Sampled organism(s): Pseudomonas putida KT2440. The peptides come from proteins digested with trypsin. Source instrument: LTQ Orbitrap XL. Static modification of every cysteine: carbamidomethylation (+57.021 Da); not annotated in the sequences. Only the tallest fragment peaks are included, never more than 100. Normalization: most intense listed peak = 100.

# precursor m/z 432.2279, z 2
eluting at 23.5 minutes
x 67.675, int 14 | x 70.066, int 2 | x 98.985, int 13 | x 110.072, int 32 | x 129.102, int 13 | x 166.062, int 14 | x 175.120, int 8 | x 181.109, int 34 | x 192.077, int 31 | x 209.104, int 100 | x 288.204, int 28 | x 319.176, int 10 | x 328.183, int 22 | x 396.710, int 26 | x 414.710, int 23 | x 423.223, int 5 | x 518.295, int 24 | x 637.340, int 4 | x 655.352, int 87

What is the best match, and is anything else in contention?
* AHHTEIR (almost certain)

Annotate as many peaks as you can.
[(110.07, "imm(H)"), (175.12, "y(1)"), (181.11, "a(2)"), (209.10, "b(2)"), (288.20, "y(2)"), (319.18, "y(5)-H2O++"), (328.18, "y(5)++"), (396.71, "y(6)++"), (423.22, "parent-H2O++"), (518.30, "y(4)"), (637.34, "y(5)-H2O"), (655.35, "y(5)")]

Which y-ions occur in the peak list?
y1, y2, y4, y5 and y6.

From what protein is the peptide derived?
Exopolyphosphatase (ppx, Q88CG5), residues 29 to 35.